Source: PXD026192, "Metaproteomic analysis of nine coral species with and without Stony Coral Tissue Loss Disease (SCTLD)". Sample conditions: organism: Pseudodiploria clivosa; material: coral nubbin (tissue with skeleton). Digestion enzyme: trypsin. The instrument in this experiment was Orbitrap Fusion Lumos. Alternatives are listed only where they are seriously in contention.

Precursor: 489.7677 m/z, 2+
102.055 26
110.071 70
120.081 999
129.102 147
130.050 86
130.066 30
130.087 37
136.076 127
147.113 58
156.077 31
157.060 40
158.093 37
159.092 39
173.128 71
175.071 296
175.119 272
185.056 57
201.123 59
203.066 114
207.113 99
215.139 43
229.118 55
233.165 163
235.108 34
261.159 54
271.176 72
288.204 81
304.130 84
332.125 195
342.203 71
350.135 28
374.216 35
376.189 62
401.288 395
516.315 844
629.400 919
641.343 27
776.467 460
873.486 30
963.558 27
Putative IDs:
1) DSFLDLIR | 0.99
PTMs: none
Molecular formula: C44H71N11O14
Precursor mass error: +2.7 ppm
Measured neutral mass: 977.521 Da
Residues the ladder does not order: D1-S2
Annotated peaks:
m/z 120.081: immonium F
m/z 158.093: y1-NH3
m/z 175.071: a2
m/z 175.119: y1
m/z 185.056: b2-H2O
m/z 201.123: LD-CO internal
m/z 203.066: b2
m/z 207.113: SF-CO internal
m/z 229.118: LD internal
m/z 233.165: FL-CO internal
m/z 235.108: SF internal
m/z 261.159: FL internal
m/z 271.176: y2-NH3
m/z 288.204: y2
m/z 332.125: b3-H2O
m/z 342.203: LDL internal
m/z 350.135: b3
m/z 376.189: FLD internal
m/z 401.288: y3
m/z 516.315: y4
m/z 629.400: y5
m/z 776.467: y6